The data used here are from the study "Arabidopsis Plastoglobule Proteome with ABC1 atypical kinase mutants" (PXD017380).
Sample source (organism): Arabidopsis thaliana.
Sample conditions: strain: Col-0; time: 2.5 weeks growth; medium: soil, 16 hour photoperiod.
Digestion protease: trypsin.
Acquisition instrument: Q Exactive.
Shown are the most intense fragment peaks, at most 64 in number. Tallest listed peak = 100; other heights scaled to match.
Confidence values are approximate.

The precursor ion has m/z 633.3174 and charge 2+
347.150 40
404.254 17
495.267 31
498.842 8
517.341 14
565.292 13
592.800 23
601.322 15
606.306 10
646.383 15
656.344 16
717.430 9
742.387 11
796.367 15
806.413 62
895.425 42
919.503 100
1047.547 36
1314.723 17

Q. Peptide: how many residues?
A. 11 residues long.

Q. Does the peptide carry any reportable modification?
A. Yep: oxidation on M1 and carbamidomethylation on C5.

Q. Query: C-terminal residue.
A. Residue: lysine (K).

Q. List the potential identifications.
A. M(ox)AQLC(cam)ELTGVK
Confidence: very strong
Close rivals: none close

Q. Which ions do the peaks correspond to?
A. y4 404.254; y5 517.341; y6 646.383; y7 806.413; y8 919.503; y9 1047.547; precursor-CH4SO++ 601.322

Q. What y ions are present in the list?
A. y4, y5, y6, y7, y8 and y9.

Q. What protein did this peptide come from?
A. (thale cress) hypothetical protein (AT9943_LOCUS7852, A0A7G2EEC1), residues 233 to 243 (shared; other genes: 3).

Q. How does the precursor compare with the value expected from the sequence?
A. +3.7 ppm, based on a calculated m/z of 633.3150.

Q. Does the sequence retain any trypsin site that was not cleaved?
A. None present.